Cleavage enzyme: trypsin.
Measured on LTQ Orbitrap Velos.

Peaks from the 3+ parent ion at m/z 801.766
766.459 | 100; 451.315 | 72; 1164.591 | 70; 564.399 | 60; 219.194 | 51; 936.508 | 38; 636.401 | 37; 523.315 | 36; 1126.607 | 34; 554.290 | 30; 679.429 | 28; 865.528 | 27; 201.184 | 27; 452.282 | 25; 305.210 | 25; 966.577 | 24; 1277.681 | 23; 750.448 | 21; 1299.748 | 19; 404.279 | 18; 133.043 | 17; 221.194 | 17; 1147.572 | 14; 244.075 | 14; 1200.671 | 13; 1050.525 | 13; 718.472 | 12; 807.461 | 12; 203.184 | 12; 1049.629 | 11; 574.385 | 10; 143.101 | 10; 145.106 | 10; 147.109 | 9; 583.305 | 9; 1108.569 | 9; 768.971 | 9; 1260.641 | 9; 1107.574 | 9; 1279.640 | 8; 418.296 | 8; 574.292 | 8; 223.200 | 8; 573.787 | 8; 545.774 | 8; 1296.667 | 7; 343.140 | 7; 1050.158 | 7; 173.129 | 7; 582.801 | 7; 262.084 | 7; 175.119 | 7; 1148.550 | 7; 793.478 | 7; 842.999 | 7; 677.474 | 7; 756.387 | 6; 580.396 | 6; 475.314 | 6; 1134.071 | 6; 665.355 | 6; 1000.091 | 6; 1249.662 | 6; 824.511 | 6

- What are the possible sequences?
  [+304.2054]-FAINGENGGIC[+57.0215]TVSDLK[+304.2054]
Confidence: secure
Alternative assignments: none in contention

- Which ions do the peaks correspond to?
  m/z 133.04: imm(C(cam))
m/z 244.08: C[+57.0215]T-H2O internal
m/z 262.08: C[+57.0215]T internal
m/z 305.21: cleaved tag
m/z 451.32: y1
m/z 452.28: b1
m/z 523.32: b2
m/z 564.40: y2
m/z 636.40: b3
m/z 679.43: y3
m/z 750.45: b4
m/z 766.46: y4
m/z 807.46: b5
m/z 865.53: y5
m/z 936.51: b6
m/z 966.58: y6
m/z 1107.57: b8
m/z 1108.57: b8+i
m/z 1126.61: y7
m/z 1147.57: b9-NH3
m/z 1164.59: b9
m/z 1260.64: b10-NH3
m/z 1277.68: b10

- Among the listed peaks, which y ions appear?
  y1, y2, y3, y4, y5, y6 and y7.